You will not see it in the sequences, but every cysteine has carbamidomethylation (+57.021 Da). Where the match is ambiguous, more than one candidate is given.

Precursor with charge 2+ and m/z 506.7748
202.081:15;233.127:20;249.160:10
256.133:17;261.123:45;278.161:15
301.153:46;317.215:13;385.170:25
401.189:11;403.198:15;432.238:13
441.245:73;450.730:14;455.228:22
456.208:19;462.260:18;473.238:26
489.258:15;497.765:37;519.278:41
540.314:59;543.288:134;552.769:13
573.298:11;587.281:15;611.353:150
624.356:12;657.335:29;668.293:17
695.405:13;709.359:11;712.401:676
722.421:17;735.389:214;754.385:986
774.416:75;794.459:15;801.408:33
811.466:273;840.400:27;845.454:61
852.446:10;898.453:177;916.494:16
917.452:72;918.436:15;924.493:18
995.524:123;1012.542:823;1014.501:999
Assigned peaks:
441.245	y3
540.314	y4
611.353	y5
712.401	y6
811.466	y7
202.081	b2
301.153	b3
473.238	b5
709.359	b7
462.260	b8^2
385.170	b4-NH3
455.228	b5-H2O
456.208	b5-NH3
497.765	parent-H2O^2
1012.542	parent
Candidate: SNVTAVHK[hydroxyisobutyryl]A (prob. 90%)
Molecular formula: C43H73N13O15; Explained intensity: 41%; Bond coverage: 7 of 8; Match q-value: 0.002; Protein match: Isocitrate dehydrogenase [NAD] subunit alpha, mitochondrial (Idh3a, Q9D6R2); Protein positions: 193-201; Precursor neutral mass: 1011.535 Da; Cleavage: one end was not made by the enzyme

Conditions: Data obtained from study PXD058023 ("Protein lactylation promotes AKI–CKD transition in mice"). Species of origin: Mus musculus. The study asks whether protein lactylation drives the transition from acute kidney injury to chronic kidney disease in mice. Severe and moderate ischemic AKI models (35 or 25 min bilateral renal ischemia) were compared, and the lactylome of kidney tissue was profiled over time after injury. Experimental condition: material: kidney. The peptides come from proteins digested with trypsin. Run on timsTOF Pro. The peak lists were processed by MaxQuant, which moves fragments of known charge to their 1+ m/z.